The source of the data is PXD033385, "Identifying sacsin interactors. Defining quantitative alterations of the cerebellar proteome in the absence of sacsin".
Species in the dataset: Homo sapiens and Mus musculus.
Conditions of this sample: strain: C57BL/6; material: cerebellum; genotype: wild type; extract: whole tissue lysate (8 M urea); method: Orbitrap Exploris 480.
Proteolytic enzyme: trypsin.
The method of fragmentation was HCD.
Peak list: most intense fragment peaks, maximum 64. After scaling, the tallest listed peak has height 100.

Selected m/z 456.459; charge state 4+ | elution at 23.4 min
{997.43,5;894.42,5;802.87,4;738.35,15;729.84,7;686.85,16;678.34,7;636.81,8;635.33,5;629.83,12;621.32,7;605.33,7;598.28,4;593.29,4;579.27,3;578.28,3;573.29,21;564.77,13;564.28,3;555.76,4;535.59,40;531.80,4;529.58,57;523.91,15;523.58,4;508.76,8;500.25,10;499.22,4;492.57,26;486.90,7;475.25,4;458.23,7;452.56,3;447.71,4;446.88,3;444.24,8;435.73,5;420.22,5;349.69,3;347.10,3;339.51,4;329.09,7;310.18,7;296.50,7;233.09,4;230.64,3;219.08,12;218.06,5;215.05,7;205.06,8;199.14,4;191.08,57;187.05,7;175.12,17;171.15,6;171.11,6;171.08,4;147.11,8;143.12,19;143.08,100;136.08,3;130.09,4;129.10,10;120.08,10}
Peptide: SMECNLEEARAERER
Estimated probability: 99%
Modified residues: none; Chemical formula: C70H119N25O28S2; Monoisotopic mass: 1821.8098 Da; Share of listed intensity explained: 48%; Bonds covered: 10 of 14; From protein: Homer protein homolog 3 (Homer3, Q99JP6); Order not fixed by the main ion series: A9-E12, R13-E14
Identified fragments: y1 175.12; y3(2+) 230.64; y7(2+) 444.24; y7(3+) 296.50; y8(2+) 508.76; y8(3+) 339.51; y9(2+) 573.29; y10(2+) 629.83; y10(3+) 420.22; y11(2+) 686.85; y11(3+) 458.23; y12(2+) 738.35; y12(3+) 492.57; y13(2+) 802.87; y13(3+) 535.59; y14(3+) 579.27; b2 219.08; y7-17(2+) 435.73; y8-17(2+) 500.25; y9-18(2+) 564.28; y9-17(2+) 564.77; y10-17(2+) 621.32; y11-17(2+) 678.34; y12-17(2+) 729.84; a2 191.08; int. CN 218.06; int. ECN-18 329.09; int. ECN 347.10